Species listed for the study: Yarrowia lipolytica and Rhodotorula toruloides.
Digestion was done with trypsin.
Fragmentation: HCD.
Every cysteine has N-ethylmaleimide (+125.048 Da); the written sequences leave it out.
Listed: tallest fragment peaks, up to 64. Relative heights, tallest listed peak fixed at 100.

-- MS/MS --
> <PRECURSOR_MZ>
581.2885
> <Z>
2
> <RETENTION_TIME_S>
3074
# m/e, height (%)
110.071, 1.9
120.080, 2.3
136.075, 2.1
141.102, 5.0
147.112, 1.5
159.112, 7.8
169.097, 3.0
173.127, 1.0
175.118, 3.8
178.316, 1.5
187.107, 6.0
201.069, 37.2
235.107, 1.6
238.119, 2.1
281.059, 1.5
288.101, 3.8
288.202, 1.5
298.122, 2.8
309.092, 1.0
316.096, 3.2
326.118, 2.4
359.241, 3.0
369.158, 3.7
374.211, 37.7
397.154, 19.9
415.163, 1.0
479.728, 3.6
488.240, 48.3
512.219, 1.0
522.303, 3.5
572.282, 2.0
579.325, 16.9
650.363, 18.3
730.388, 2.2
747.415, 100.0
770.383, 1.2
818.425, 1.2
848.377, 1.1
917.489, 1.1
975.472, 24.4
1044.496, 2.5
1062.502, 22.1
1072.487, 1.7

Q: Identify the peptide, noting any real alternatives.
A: VSCPAGYALR (very high)

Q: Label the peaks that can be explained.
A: 136.08 (immonium Y) | 159.11 (a2) | 169.10 (b2-H2O) | 175.12 (y1) | 187.11 (b2) | 235.11 (YA internal) | 288.10 (SC-CO internal) | 288.20 (y2) | 298.12 (CP-CO internal) | 316.10 (SC internal) | 326.12 (CP internal) | 359.24 (y3) | 374.21 (y7^2) | 397.15 (b3-H2O) | 415.16 (b3) | 479.73 (y8-NH3^2) | 488.24 (y8^2) | 512.22 (b4) | 522.30 (y4) | 572.28 (precursor-H2O^2) | 579.33 (y5) | 650.36 (y6) | 730.39 (y7-NH3) | 747.42 (y7) | 975.47 (y8) | 1044.50 (y9-H2O) | 1062.50 (y9)

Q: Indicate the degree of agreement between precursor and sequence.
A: -2.0 ppm, based on a calculated m/z of 581.2897.

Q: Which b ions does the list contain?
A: b2, b3 and b4.